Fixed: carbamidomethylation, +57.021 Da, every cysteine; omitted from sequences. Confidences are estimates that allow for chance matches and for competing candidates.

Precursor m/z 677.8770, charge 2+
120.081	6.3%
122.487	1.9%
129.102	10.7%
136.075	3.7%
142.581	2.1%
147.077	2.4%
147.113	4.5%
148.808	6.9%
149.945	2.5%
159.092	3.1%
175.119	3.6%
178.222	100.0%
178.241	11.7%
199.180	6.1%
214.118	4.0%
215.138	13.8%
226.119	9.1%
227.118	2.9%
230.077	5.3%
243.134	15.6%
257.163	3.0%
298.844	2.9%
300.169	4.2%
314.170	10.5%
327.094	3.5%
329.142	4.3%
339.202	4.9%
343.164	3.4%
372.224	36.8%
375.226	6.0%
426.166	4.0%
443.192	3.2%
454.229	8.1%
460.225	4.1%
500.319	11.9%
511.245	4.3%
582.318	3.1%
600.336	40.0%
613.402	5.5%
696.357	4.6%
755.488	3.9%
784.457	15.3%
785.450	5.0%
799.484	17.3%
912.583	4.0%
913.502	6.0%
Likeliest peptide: GGVDNIWIKPGAK
Certainty: 0.99
Calculated monoisotopic mass: 1353.7405 Da
Precursor mass error: -0.8 ppm
Matched intensity: 28%
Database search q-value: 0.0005
Neutral mass: 1353.739 Da
Termini: one end was not made by the enzyme
Order not shown by the fragments: G1-V3, P10-A12
Peak identities:
m/z 129.102: y1-H2O+
m/z 147.113: y1+
m/z 159.092: immonium W
m/z 214.118: b3+
m/z 226.119: internal PGA
m/z 257.163: y3-H2O+
m/z 329.142: b4+
m/z 343.164: internal DNI
m/z 372.224: y4+
m/z 426.166: b5-NH3+
m/z 443.192: b5+
m/z 500.319: y5+
m/z 613.402: y6+
m/z 799.484: y7+

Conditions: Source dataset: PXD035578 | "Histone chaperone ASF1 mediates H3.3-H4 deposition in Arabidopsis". Organism(s): Arabidopsis thaliana. Co-immunoprecipitation of epitope-tagged ASF1 from young inflorescences; urea digestion with Lys-C and trypsin; C18 desalting; 140 min nano-LC gradient on an in-house ReproSil C18 column; Orbitrap Fusion/Lumos MS/MS. Experimental condition: strain: Col-0; method: IP-MS, 140 min gradient, Orbitrap. For digestion, trypsin was used. Peptides were fragmented with HCD.